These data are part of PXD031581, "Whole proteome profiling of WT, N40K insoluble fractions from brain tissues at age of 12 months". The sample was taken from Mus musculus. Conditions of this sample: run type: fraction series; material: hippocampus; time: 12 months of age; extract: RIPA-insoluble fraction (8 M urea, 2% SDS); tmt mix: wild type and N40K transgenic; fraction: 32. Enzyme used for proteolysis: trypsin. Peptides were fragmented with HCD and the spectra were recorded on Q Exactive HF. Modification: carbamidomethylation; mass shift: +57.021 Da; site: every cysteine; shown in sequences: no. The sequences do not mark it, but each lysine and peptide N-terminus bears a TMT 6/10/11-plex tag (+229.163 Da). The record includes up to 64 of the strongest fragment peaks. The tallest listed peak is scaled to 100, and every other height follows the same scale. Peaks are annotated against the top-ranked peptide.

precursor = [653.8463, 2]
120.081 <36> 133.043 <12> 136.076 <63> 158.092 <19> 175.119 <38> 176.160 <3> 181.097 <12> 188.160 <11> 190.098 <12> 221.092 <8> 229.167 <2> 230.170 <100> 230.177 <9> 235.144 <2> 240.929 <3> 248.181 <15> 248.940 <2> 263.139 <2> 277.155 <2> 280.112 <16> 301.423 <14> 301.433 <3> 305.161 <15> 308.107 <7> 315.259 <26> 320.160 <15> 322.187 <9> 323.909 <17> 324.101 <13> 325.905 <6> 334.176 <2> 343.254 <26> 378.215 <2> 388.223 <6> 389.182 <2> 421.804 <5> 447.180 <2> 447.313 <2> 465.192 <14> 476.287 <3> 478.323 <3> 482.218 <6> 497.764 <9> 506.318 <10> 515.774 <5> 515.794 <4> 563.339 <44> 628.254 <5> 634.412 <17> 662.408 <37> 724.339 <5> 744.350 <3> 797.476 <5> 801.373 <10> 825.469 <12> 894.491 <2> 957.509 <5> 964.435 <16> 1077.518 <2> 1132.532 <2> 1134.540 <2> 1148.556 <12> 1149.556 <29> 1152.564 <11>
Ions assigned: 175.119 = y1 +R, 322.187 = y2 +F, 482.218 = y3 +C, 744.350 = y5 +VY, 801.373 = y6 +G, 964.435 = y7 +Y, 343.254 = b1 +L, 506.318 = b2 +Y, 563.339 = b3 +G, 662.408 = b4 +V, 825.469 = b5 +Y, 158.092 = y1-NH3, 305.161 = y2-NH3, 465.192 = y3-NH3, 628.254 = y4-NH3, 315.259 = a1, 478.323 = a2, 634.412 = a4, 797.476 = a5, 221.092 = YG internal, 235.144 = VY-CO internal, 263.139 = VY internal, 280.112 = CF-CO internal, 308.107 = CF internal, 320.160 = YGV internal, 324.101 = YC internal, 120.081 = immonium F, 133.043 = immonium C(cam), 136.076 = immonium Y, 230.170 = cleaved tag
Candidates:
1) LYGVYCFR: secure, 99%
Elemental formula: C59[13C]4H92N13[15N]O14S | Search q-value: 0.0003 | Protein: Hyaluronan and proteoglycan link protein 1 (Hapln1, Q9QUP5) | Species: Mus musculus | Residues the ladder does not order: none